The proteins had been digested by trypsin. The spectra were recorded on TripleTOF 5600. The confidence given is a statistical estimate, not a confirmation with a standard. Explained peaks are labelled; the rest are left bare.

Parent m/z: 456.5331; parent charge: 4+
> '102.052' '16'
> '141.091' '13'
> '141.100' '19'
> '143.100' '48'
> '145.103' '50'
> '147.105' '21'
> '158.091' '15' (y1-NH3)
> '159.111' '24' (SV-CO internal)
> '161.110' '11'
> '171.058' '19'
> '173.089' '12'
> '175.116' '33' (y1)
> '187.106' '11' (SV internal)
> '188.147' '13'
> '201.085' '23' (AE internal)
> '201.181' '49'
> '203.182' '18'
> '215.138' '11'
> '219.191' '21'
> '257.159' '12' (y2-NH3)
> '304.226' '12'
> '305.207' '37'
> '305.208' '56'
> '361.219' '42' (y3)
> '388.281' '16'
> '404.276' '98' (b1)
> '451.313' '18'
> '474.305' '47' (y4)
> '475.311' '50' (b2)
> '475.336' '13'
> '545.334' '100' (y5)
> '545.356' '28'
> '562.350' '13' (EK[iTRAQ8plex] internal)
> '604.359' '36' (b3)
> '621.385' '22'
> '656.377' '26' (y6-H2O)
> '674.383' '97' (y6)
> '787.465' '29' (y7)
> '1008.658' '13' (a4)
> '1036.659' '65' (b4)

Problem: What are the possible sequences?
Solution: {"[iTRAQ8plex]-VAEK[iTRAQ8plex]LEALSVR": "99%"}

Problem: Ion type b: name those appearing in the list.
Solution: b1, b2, b3 and b4.